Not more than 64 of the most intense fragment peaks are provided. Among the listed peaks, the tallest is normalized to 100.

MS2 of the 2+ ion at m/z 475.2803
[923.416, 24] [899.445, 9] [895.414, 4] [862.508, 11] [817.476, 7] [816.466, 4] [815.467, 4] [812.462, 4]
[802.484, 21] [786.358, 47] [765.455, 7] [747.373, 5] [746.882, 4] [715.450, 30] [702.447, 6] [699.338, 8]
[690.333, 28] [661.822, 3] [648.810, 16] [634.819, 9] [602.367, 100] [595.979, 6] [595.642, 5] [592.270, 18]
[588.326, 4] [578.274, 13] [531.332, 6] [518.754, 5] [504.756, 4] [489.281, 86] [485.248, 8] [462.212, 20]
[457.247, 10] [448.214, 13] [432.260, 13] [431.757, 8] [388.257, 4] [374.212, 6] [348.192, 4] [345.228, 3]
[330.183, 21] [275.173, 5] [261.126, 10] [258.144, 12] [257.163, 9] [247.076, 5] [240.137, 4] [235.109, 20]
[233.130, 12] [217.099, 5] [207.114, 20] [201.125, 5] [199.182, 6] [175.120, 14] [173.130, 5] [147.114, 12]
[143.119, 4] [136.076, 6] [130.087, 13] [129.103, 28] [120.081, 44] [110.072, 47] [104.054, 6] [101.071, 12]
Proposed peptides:
1) FSILGSAVR (prob. 99%)
Modified residues: none
Theoretical neutral mass: 948.5393 Da
Precursor error: +7.1 ppm
Explained intensity: 44%
Cleavages seen: 7 of 8
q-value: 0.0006
Protein: DsrC-like domain protein (DEACI_4132, A0A8S0WAB5)
Position in protein: 4-12
Assigned peaks:
175.120  y1
345.228  y3
432.260  y4
489.281  y5
602.367  y6
715.450  y7
802.484  y8
235.109  b2
348.192  b3
257.163  y2-NH3
217.099  b2-H2O
330.183  b3-H2O
207.114  a2
173.130  int. SI-CO
201.125  int. SI
120.081  immonium F
Likely co-fragmented peptide: LGVRGDWDHPYLTLQK [z=4] - y1 147.114, y2 275.173, y3 388.257, y6 765.455, y7 862.508, b8 899.445

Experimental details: The sample was prepared from Acididesulfobacillus acetoxydans. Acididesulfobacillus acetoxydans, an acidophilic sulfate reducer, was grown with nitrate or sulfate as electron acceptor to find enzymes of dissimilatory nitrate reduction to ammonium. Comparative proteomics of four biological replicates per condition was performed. The sample: strain: DSM 29876; material: cells; medium: anoxic basal medium with glycerol and yeast extract; time: mid-exponential phase; treatment: nitrate as electron acceptor (20 mM nitrate). Proteins were digested with trypsin. Acquired on Orbitrap Exploris 480 with HCD.